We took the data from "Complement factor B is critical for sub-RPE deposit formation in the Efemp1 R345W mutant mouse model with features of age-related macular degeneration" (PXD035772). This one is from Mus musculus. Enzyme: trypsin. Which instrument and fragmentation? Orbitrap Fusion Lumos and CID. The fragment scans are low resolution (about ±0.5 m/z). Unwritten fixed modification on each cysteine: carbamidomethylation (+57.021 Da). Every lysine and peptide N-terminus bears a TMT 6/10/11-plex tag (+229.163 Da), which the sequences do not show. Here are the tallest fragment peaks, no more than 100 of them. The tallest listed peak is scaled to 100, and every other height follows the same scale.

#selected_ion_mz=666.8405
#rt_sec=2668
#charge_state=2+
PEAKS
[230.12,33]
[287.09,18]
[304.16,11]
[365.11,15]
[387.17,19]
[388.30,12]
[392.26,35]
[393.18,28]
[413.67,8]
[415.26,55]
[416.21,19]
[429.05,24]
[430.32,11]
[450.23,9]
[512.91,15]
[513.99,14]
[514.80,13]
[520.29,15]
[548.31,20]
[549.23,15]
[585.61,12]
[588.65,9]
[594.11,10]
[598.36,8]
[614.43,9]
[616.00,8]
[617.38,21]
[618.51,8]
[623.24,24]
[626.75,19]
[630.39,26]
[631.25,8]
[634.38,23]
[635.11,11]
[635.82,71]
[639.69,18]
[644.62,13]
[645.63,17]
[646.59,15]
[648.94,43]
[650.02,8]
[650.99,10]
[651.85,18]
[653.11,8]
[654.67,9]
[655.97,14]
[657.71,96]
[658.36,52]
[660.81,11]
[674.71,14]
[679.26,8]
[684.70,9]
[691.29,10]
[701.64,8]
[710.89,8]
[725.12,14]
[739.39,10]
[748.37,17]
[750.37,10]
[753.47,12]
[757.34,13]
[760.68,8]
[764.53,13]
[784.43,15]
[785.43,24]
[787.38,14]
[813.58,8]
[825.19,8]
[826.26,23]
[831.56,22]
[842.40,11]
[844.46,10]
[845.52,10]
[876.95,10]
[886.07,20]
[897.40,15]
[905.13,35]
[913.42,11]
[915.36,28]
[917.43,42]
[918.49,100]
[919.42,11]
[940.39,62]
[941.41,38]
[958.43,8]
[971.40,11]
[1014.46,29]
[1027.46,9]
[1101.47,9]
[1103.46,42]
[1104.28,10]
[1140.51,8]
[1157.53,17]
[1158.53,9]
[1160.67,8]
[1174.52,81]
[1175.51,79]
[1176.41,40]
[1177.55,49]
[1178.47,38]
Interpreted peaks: 413.67 = y(8)^2; 940.39 = y(10); 450.23 = b(2); 594.11 = b(4); 757.34 = b(5); 844.46 = b(6); 915.36 = b(7); 1014.46 = b(8); 1101.47 = b(9); 897.40 = b(7)-H2O; 1140.51 = b(10)-H2O; 365.11 = a(1); 739.39 = y(7) or b(5)-H2O; 826.26 = y(8) or b(6)-H2O; 657.71 = precursor-H2O^2; 941.41 = y(10) isotope
Plausible peptides:
#1 YGGSYSAVSGR 0.99
Modified residues: only the fixed ones
Formula: C55[13C]4H90N15[15N]O19
Calculated mass: 1331.6673 Da
Bonds covered: 9 of 10
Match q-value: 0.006
Protein's organism: Mus musculus
Residues whose order the peaks leave open: G10-R11